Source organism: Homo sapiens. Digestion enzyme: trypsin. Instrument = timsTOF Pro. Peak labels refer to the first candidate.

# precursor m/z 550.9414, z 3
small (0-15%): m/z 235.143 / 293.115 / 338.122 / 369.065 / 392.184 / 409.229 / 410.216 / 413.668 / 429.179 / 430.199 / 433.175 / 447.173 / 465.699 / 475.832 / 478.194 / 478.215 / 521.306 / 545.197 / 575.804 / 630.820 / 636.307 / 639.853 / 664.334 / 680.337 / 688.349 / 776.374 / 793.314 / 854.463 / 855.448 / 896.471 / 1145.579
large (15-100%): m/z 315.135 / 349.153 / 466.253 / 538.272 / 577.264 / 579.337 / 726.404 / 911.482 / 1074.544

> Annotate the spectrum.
{"a2": 235.143, "int YE": 293.115, "int NAY": 349.153, "b3": 392.184, "y3": 409.229, "y4": 466.253, "int YENA": 478.194, "b5": 577.264, "y5": 579.337, "y6": 726.404, "y13++": 776.374, "y7": 854.463, "y8": 911.482, "y9": 1074.544, "y10": 1145.579}

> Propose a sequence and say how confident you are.
VYENAYGQFIGPHR
ID confidence: 0.99

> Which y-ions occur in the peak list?
y3, y4, y5, y6, y7, y8, y9, y10 and y13.

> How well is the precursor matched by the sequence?
The theoretical m/z is 550.9390, which gives an error of +4.4 ppm.